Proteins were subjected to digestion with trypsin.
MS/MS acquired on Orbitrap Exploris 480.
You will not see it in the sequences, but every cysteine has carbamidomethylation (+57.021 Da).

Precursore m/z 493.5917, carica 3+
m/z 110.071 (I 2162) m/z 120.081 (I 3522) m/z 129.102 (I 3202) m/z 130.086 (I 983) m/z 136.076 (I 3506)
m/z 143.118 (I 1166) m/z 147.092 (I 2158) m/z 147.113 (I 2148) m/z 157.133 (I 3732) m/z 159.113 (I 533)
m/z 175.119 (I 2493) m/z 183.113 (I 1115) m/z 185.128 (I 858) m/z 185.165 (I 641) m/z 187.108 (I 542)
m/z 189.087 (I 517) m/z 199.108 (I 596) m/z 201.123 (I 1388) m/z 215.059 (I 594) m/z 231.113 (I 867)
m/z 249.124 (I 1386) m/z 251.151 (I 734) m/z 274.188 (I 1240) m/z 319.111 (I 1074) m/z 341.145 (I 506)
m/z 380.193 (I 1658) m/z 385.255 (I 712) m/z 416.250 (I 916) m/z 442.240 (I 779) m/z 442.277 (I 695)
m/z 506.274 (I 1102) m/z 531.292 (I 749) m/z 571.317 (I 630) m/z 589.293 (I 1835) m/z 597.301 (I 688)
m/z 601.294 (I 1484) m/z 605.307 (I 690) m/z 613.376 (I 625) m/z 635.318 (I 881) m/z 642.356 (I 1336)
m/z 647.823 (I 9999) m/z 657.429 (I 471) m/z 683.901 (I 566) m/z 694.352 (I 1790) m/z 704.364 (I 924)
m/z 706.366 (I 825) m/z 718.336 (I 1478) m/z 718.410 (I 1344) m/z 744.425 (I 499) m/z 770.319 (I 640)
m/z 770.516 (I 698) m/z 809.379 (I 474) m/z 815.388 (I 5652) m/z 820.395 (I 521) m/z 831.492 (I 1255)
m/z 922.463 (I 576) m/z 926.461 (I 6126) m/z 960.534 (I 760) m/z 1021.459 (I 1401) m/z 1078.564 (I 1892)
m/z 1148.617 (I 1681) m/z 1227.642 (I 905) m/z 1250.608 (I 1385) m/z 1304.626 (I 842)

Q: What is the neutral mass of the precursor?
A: The calculation (m/z − 1.00728) × 3 returns 1477.753 Da.

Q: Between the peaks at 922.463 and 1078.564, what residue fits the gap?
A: The interval measures 156.101 and matches arginine (R), residue mass 156.101.

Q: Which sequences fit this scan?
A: AITDRLDYQEVR, 99%

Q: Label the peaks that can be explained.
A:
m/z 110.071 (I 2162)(?) m/z 120.081 (I 3522)(?) m/z 129.102 (I 3202)(?) m/z 130.086 (I 983)(?) m/z 136.076 (I 3506)(Imm-Y)
m/z 143.118 (I 1166)(?) m/z 147.092 (I 2158)(?) m/z 147.113 (I 2148)(?) m/z 157.133 (I 3732)(a2) m/z 159.113 (I 533)(?)
m/z 175.119 (I 2493)(y1) m/z 183.113 (I 1115)(?) m/z 185.128 (I 858)(b2) m/z 185.165 (I 641)(?) m/z 187.108 (I 542)(?)
m/z 189.087 (I 517)(?) m/z 199.108 (I 596)(?) m/z 201.123 (I 1388)(?) m/z 215.059 (I 594)(?) m/z 231.113 (I 867)(?)
m/z 249.124 (I 1386)(?) m/z 251.151 (I 734)(?) m/z 274.188 (I 1240)(y2) m/z 319.111 (I 1074)(?) m/z 341.145 (I 506)(?)
m/z 380.193 (I 1658)(?) m/z 385.255 (I 712)(?) m/z 416.250 (I 916)(?) m/z 442.240 (I 779)(?) m/z 442.277 (I 695)(?)
m/z 506.274 (I 1102)(?) m/z 531.292 (I 749)(y4) m/z 571.317 (I 630)(?) m/z 589.293 (I 1835)(?) m/z 597.301 (I 688)(y9^2)
m/z 601.294 (I 1484)(?) m/z 605.307 (I 690)(?) m/z 613.376 (I 625)(?) m/z 635.318 (I 881)(?) m/z 642.356 (I 1336)(?)
m/z 647.823 (I 9999)(y10^2) m/z 657.429 (I 471)(?) m/z 683.901 (I 566)(?) m/z 694.352 (I 1790)(y5) m/z 704.364 (I 924)(y11^2)
m/z 706.366 (I 825)(?) m/z 718.336 (I 1478)(?) m/z 718.410 (I 1344)(?) m/z 744.425 (I 499)(?) m/z 770.319 (I 640)(?)
m/z 770.516 (I 698)(?) m/z 809.379 (I 474)(y6) m/z 815.388 (I 5652)(?) m/z 820.395 (I 521)(?) m/z 831.492 (I 1255)(?)
m/z 922.463 (I 576)(y7) m/z 926.461 (I 6126)(?) m/z 960.534 (I 760)(?) m/z 1021.459 (I 1401)(?) m/z 1078.564 (I 1892)(y8)
m/z 1148.617 (I 1681)(?) m/z 1227.642 (I 905)(?) m/z 1250.608 (I 1385)(?) m/z 1304.626 (I 842)(?)